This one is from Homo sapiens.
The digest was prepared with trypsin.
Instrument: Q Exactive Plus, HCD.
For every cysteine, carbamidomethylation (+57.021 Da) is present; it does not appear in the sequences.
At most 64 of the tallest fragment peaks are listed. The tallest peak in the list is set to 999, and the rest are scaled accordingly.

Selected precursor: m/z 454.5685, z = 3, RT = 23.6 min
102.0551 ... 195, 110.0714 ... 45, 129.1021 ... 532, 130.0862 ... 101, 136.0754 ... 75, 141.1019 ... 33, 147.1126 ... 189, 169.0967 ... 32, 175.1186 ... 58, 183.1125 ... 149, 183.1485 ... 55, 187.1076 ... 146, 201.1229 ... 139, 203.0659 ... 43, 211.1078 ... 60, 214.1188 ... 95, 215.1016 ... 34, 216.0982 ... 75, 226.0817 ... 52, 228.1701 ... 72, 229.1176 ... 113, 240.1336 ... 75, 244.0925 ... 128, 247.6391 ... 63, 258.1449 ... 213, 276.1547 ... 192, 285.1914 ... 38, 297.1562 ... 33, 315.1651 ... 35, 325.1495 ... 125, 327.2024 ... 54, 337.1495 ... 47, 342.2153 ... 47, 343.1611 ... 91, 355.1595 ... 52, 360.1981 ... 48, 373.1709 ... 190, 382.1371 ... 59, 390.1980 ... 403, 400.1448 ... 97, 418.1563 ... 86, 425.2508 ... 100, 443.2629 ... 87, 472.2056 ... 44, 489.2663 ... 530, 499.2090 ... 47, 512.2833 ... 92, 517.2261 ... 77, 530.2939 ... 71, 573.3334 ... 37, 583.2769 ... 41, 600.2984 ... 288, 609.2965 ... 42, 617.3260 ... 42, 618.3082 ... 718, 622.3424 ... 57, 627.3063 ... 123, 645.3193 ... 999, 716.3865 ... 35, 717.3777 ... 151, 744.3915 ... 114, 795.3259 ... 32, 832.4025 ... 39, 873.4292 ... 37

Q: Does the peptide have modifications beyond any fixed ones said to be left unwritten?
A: None to report.

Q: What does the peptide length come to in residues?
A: Peptide length = 13 residues.

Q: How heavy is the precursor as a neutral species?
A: 1360.684 Da, obtained as 3 × (m/z − 1.00728).

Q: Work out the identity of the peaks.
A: 147.1126: y1+ +K, 276.1547: y2+ +E, 390.1980: y3+ +N, 489.2663: y4+ +V, 618.3082: y5+ +E, 717.3777: y6+ +V, 832.4025: y7+ +D, 228.1701: b2+ +KV, 285.1914: b3+ +G, 342.2153: b4+ +G, 443.2629: b5+ +T, 530.2939: b6+ +S, 645.3193: b7+ +D, 744.3915: b8+ +V, 873.4292: b9+ +E, 129.1021: y1-H2O+, 130.0862: y1-NH3+, 258.1449: y2-H2O+, 373.1709: y3-NH3+, 600.2984: y5-H2O+, 425.2508: b5-H2O+, 512.2833: b6-H2O+, 627.3063: b7-H2O+, 617.3260: a7+, 187.1076: internal-DV-CO, 201.1229: internal-VE-CO, 203.0659: internal-SD, 211.1078: internal-VE-H2O, 214.1188: internal-VN, 215.1016: internal-DV, 216.0982: internal-GGT, 226.0817: internal-NE-H2O, 229.1176: internal-VE, 244.0925: internal-NE, 315.1651: internal-VGGT, 325.1495: internal-EVN-H2O, 343.1611: internal-EVN, 472.2056: internal-EVNE, 102.0551: immonium E

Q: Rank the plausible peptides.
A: KVGGTSDVEVNEK [0.99]